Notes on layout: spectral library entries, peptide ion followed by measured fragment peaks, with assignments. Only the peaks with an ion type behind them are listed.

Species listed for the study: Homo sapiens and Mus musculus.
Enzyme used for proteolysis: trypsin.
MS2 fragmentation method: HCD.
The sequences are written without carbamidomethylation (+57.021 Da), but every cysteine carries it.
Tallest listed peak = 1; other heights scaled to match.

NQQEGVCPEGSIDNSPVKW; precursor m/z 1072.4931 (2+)
mz 101.071 abundance 0.25 annotation imm Q
mz 133.044 abundance 0.15 annotation imm C(cam)
mz 197.129 abundance 0.16 annotation internal-PV
mz 226.082 abundance 0.33 annotation b2-NH3
mz 240.098 abundance 0.13 annotation internal-QE-H2O
mz 243.109 abundance 1.00 annotation b2
mz 258.110 abundance 0.25 annotation internal-QE
mz 315.130 abundance 0.17 annotation internal-QEG
mz 325.224 abundance 0.32 annotation internal-PVK
mz 333.192 abundance 0.55 annotation y2
mz 354.141 abundance 0.23 annotation b3-NH3
mz 371.167 abundance 0.61 annotation b3
mz 414.202 abundance 0.12 annotation internal-QEGV
mz 483.188 abundance 0.15 annotation b4-NH3
mz 500.211 abundance 0.40 annotation b4
mz 529.317 abundance 0.43 annotation y4
mz 540.206 abundance 0.15 annotation b5-NH3
mz 557.228 abundance 0.25 annotation b5
mz 616.345 abundance 0.13 annotation y5
mz 628.308 abundance 0.12 annotation a6
mz 638.289 abundance 0.10 annotation b6-H2O
mz 639.275 abundance 0.31 annotation b6-NH3
mz 656.301 abundance 0.33 annotation b6
mz 730.393 abundance 0.32 annotation y6
mz 799.309 abundance 0.19 annotation b7-NH3
mz 816.333 abundance 0.13 annotation b7
mz 845.419 abundance 0.29 annotation y7
mz 958.496 abundance 0.12 annotation y8
mz 1045.528 abundance 0.09 annotation y9
mz 1102.557 abundance 0.37 annotation y10
mz 1311.627 abundance 0.12 annotation y12-NH3
mz 1328.651 abundance 0.97 annotation y12
mz 1471.654 abundance 0.14 annotation y13-NH3
mz 1488.675 abundance 0.75 annotation y13
mz 1644.776 abundance 0.32 annotation y15
mz 1773.813 abundance 0.10 annotation y16
ID confidence: 99%